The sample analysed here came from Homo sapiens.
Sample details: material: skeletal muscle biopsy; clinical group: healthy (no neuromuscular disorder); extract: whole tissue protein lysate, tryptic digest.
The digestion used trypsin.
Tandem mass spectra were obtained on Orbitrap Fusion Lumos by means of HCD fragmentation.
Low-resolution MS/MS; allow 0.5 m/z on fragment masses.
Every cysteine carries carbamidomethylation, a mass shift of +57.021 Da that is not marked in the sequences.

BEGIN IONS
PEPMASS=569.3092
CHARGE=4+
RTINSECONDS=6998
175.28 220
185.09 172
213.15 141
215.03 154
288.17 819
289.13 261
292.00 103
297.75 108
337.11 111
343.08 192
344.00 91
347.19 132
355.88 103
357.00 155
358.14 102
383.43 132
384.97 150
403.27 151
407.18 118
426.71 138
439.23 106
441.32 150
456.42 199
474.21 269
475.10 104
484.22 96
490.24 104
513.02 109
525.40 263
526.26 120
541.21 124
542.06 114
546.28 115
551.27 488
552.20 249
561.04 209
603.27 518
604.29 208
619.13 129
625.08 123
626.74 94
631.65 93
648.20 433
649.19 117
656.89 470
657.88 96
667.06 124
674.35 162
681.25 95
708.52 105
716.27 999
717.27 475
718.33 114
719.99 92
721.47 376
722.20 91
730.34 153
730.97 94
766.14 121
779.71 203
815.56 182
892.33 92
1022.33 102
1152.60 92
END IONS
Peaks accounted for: 175.28 (y1); 288.17 (y2); 403.27 (y3); 474.21 (y4); 603.27 (y5); 716.27 (y6); 815.56 (y7); 292.00 (b2); 407.18 (b3); 656.89 (b12++); 730.34 (b13++); 721.47 (b13-H2O++); 648.20 (b12-H2O++ or b12-NH3++); 475.10 (y4 M+1); 604.29 (y5 M+1); 717.27 (y6 M+1)
Best hit: YKDVIVVHAGETFVLEADIR (prob. 0.99)
Modified residues: none; Molecular formula: C104H164N26O31; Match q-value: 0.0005; From protein: Titin (TTN, Q8WZ42); Location: 25640-25659; Species: Homo sapiens